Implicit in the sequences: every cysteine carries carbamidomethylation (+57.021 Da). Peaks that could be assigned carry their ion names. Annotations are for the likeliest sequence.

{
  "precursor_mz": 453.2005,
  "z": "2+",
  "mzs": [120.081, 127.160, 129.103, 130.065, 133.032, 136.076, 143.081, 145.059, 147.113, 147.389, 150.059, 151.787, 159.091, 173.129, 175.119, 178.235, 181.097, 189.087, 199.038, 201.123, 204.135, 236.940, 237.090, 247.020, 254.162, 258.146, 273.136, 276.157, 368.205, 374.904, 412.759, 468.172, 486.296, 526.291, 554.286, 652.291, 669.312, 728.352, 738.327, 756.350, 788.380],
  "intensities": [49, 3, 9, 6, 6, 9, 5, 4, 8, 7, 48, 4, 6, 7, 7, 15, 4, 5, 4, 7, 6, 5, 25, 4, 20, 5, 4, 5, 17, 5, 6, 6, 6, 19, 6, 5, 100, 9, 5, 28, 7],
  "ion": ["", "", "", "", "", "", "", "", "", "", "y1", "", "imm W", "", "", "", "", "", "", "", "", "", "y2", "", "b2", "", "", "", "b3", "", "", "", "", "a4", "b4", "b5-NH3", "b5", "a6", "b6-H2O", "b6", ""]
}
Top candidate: RPNWDSM
ID confidence: 0.95
Could also be: none
PTMs: none | Monoisotopic mass: 904.3861 Da | Cleavages seen: 5 of 6 | Precursor neutral mass: 904.386 Da | Stretches of unproven order: R1-P2

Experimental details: Species in the dataset: Spodoptera frugiperda and Trichoplusia ni. The sample: strain: High Five; material: cells; extract: tryptic peptides, high pH reversed-phase prefractionated; method: MaxQuant Andromeda peak list, HCD FTMS. Digested with trypsin. Multiply charged fragments may be listed at their singly charged m/z, since the data were charge-deconvoluted.